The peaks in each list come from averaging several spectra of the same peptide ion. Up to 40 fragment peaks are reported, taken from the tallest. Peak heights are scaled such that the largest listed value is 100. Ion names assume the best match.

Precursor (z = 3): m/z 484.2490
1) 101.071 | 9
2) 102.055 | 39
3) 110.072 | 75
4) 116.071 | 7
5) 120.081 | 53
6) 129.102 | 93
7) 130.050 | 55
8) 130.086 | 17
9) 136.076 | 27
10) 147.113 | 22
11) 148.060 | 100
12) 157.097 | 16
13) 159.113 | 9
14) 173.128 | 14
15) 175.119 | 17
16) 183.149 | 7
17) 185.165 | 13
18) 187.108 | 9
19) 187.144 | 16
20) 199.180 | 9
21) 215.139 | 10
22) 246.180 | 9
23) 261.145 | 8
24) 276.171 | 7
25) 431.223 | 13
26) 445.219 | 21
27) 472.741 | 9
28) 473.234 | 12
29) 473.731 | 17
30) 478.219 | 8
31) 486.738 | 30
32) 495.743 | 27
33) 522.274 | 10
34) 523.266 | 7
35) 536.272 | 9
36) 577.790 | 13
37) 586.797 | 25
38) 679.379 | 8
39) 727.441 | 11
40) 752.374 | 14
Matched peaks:
- 148.06: y1
- 110.07: immonium H
- 130.05: y1-H2O
- 120.08: immonium F
- 102.06: immonium E
- 486.74: b8-H2O^2
- 495.74: b8^2
- 136.08: immonium Y
- 586.80: b10-H2O^2
- 445.22: b7^2
- 187.14: int(TL-CO)
- 752.37: b6
- 215.14: int(TL)
- 536.27: b9-H2O^2
- 101.07: immonium Q
- 261.15: y2
- 276.17: b2
Top hit: KFQYGQHTVTLE (secure)
Calculated mass: 1449.7252 Da

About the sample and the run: The sample derives from Escherichia coli. Fragmentation method: HCD.